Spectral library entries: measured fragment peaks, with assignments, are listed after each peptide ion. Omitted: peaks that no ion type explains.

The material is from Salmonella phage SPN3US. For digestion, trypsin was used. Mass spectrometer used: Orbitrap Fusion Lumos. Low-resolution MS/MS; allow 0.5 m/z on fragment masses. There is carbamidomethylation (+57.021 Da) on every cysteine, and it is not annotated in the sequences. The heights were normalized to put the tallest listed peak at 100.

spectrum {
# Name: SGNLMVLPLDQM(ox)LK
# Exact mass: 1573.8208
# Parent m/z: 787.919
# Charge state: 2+
   ProductMz  rel_int (%)        label
======================================
       129.1           35       y1-H2O
       147.1           29           y1
       231.2           15           a3
       243.1           17       y2-NH3
       259.1           71           b3
       260.2           18           y2
       344.2           35           a4
       354.1           14       b4-H2O
       372.2           43           b4
       407.2           14           y3
       486.2           29       b5-NH3
       503.2           21           b5
       535.4           18           y4
       585.2           18       b6-NH3
       602.3           19           b6
       650.4           20           y5
       860.4          100           y7
       861.4           13      y7 iso1
       973.5           44           y8
      1072.5           23           y9
}
Confidence: 0.99

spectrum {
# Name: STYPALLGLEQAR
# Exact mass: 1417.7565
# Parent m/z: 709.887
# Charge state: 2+
   ProductMz  rel_int (%)        label
======================================
       136.1          100       imm(Y)
       161.2            6           a2
       171.1           13       b2-H2O
       175.1           14           y1
       189.1            8           b2
       246.2            5           y2
       334.1           16       b3-H2O
       374.2           11           y3
       503.2           20           y4
       534.3           23        y10²⁺
       616.3           18           y5
       656.3            5       y6-NH3
       673.3           91           y6
       674.3            9      y6 iso1
       786.4           66           y7
       787.4            7      y7 iso1
       899.4           38           y8
       970.5           26           y9
       971.5            5      y9 iso1
      1049.5            5      y10-H2O
      1050.5            8      y10-NH3
      1067.5           87          y10
      1068.5           12     y10 iso1
}
Confidence: 0.99

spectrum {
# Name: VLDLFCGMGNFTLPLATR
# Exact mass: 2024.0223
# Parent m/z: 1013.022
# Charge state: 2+
   ProductMz  rel_int (%)        label
======================================
       120.0           26       imm(F)
       175.2           32           y1
       185.2           26           a2
       213.3           32           b2
       258.1           18       y2-H2O
       276.2           23           y2
       328.2           84           b3
       330.1           14       y3-NH3
       347.2           17           y3
       413.2           25           a4
       441.2           21           b4
       557.3          100           y5
       558.2           13      y5 iso1
       670.3           25           y6
       771.3           27           y7
       918.5           15           y8
      1032.5           13           y9
      1089.5           49          y10
      1277.5           38          y12
      1437.5           23          y13
}
Confidence: 0.99

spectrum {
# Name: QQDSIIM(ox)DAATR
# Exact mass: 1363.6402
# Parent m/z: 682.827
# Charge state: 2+
   ProductMz  rel_int (%)        label
======================================
       157.1           20       y1-H2O
       175.2           55           y1
       239.2           16       b2-H2O
       240.2           46       b2-NH3
       257.1           26           b2
       355.2           27       b3-NH3
       418.4           73           y4
       442.3           37       b4-NH3
       533.3           45           y5
       674.0          100   prec-H2O²⁺
       680.4           40           y6
       793.5           58           y7
       929.5           25       b8-H2O
       993.6           17           y9
}
Confidence: 0.99

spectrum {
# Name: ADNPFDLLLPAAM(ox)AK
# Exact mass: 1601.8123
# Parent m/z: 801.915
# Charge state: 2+
   ProductMz  rel_int (%)        label
======================================
       120.1           52       imm(F)
       147.1           18           y1
       159.0           16           a2
       201.2           16       y2-NH3
       301.1           18           b3
       365.2           19           y3
       381.2           19       b4-NH3
       398.2           16           b4
       604.3          100           y6
       717.4           64           y7
       830.5           33           y8
      1058.8           15          y10
}
Confidence: 0.99